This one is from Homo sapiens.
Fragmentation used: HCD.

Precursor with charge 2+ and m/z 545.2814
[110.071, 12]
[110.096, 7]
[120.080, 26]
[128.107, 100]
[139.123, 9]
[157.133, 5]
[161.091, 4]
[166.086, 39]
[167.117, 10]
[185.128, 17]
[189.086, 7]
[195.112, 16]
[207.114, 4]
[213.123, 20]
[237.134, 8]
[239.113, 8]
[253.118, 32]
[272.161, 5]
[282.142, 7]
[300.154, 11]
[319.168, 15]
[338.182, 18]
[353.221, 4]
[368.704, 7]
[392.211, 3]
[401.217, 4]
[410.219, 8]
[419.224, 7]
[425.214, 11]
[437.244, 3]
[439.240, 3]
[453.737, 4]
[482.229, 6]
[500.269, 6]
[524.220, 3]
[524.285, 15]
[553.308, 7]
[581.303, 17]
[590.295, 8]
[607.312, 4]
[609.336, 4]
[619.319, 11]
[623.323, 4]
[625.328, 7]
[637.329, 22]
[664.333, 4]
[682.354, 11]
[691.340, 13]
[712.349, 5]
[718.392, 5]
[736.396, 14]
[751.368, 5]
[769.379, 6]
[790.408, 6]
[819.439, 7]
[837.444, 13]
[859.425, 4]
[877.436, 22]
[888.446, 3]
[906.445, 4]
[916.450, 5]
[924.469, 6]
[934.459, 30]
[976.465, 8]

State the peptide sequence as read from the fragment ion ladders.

Precursor record: m/z 545.2814 | charge 2+ | neutral mass 1088.548 Da.

y-ion series, C-terminus onward, starting at 19.018 (water plus a proton):
y1 166.086: +147.068 = F
y2 253.118: +87.032 = S
y 590.295: +337.177 = an unassigned stretch
y 691.340: +101.045 = T
y 790.408: +99.068 = V
y 877.436: +87.028 = S
y 934.459: +57.023 = G
The whole peptide (MH+) lies 155.10 above the last y ion, matching L/I with the terminal +42.01

b series, read from the N-terminus, starting from a proton (1.007):
b 213.123: +212.116 = an unassigned stretch
b 300.154: +87.031 = S
b 500.269: +200.115 = a gap that may be L/I + S, or T + V (this step gives no order)
b 637.329: +137.060 = H
b 736.396: +99.067 = V
b 837.444: +101.048 = T
b 924.469: +87.025 = S
What is left from the last b ion to MH+ less water: 147.08 = F

Peptide match [Acetyl]-LGSVTHVTSF; calc. mass 1088.550 Da. The mass differences alone cannot distinguish L from I.

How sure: very strong
Annotation:
- immonium H, 110.071
- immonium F, 120.080
- a1, 128.107
- internal-TS-CO, 161.091
- y1, 166.086
- a2, 185.128
- internal-TS, 189.086
- b2-H2O, 195.112
- b2, 213.123
- internal-HV, 237.134
- internal-TH, 239.113
- y2, 253.118
- a3, 272.161
- b3-H2O, 282.142
- b3, 300.154
- b6²⁺, 319.168
- internal-VTH, 338.182
- b7²⁺, 368.704
- b8-H2O²⁺, 410.219
- b8²⁺, 419.224
- internal-SVTH, 425.214
- b9-H2O²⁺, 453.737
- b5, 500.269
- y5, 590.295
- a6, 609.336
- b6-H2O, 619.319
- b6, 637.329
- y6, 691.340
- b7-H2O, 718.392
- b7, 736.396
- y7, 790.408
- b8-H2O, 819.439
- b8, 837.444
- y8-H2O, 859.425
- y8, 877.436
- y9-H2O, 916.450
- b9, 924.469
- y9, 934.459